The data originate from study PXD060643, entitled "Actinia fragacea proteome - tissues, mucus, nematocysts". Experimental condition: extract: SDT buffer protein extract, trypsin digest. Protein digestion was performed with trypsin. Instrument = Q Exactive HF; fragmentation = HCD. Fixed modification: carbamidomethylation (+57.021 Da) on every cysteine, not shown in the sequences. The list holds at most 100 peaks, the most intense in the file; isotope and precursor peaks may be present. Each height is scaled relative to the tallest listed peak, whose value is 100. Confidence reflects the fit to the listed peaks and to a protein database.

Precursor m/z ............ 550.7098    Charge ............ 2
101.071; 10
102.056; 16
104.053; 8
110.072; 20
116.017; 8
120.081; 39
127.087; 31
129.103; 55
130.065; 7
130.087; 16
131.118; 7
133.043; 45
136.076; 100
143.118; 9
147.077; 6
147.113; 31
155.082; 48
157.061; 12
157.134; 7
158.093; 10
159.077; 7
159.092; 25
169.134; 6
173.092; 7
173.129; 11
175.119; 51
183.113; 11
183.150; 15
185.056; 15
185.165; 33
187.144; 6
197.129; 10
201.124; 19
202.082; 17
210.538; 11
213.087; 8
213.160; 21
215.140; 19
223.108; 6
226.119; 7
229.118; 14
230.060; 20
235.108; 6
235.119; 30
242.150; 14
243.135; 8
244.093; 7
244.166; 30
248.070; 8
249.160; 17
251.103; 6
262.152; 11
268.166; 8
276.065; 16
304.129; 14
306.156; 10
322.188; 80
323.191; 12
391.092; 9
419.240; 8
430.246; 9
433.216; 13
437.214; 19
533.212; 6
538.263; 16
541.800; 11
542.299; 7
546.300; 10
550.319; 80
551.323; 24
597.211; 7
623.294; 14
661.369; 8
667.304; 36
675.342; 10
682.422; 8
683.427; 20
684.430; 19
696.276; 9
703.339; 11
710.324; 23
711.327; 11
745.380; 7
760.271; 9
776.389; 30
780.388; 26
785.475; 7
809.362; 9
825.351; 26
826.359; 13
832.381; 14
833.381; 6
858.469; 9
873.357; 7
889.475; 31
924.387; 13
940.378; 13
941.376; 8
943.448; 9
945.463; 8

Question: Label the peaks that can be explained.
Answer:
- 175.119: y1
- 322.188: y2
- 437.214: y3
- 623.294: y4
- 710.324: y5
- 825.351: y6
- 940.378: y7
- 276.065: b2
- 391.092: b3
- 158.093: y1-NH3
- 133.043: a1
- 248.070: a2
- 120.081: imm. F
- 159.092: imm. W
- 323.191: y2 iso1
- 711.327: y5 iso1
- 826.359: y6 iso1
- 941.376: y7 iso1

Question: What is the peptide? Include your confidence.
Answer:
  CDDSWDFR (confident)

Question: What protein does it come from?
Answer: Deleted in malignant brain tumors 1 protein-like (LOC116299620, A0A6P8IDD0, Actinia tenebrosa), residues 380 to 387.

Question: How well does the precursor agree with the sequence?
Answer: Computed m/z 550.7087, giving +1.9 ppm error.

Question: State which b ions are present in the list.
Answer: b2 and b3.

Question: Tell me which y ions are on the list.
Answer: y1, y2, y3, y4, y5, y6 and y7.